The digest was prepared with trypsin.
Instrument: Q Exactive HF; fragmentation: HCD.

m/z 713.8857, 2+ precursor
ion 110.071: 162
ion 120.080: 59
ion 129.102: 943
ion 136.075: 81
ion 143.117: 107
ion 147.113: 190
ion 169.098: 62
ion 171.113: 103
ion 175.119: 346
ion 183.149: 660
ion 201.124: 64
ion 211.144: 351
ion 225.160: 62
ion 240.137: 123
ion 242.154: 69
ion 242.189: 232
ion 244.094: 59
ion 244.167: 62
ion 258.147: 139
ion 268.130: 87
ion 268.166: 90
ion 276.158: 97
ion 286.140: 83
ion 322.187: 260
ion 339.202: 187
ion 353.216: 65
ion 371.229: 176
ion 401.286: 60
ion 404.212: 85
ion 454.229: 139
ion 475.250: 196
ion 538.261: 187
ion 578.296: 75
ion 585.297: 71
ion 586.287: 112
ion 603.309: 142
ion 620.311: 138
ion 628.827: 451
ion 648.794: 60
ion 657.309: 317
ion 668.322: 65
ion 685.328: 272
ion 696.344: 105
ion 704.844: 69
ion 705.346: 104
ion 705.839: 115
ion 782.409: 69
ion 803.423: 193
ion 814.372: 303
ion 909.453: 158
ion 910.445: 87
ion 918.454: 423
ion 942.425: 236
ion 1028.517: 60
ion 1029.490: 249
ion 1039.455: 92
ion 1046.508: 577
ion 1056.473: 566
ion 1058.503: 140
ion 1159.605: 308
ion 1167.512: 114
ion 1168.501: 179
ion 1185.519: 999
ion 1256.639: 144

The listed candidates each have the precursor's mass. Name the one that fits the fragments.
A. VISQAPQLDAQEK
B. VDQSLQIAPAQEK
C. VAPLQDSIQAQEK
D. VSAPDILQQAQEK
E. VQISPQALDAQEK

Option: C; peptide: VAPLQDSIQAQEK. Ion matches (b and y): 4 for A, 4 for B, 13 for C, 6 for D and 4 for E.

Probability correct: 99%
Interpreted peaks: y1-H2O at 129.102, y9 at 1046.508, y11 2+ at 628.827, y8 at 918.454, y10 at 1159.605, y9-NH3 at 1029.490, y4 at 475.250, y7 at 803.423, y1 at 147.113, int. PLQ at 339.202, y11 at 1256.639, y5 at 603.309, int. PLQD at 454.229, y2-H2O at 258.147, y11-NH3 2+ at 620.311, y5-NH3 at 586.287, a2 at 143.117, b2 at 171.113, y2 at 276.158, b3 at 268.166, y3 at 404.212, y5-H2O at 585.297
Apparently also in the isolation window: LKENQEFSEFR (2+), giving y1 at 175.119, b2 at 242.189, y2 at 322.187, b3 at 371.229, y4 at 538.261, y5 at 685.328, y6 at 814.372, y7 at 942.425, y8 at 1056.473, y9 at 1185.519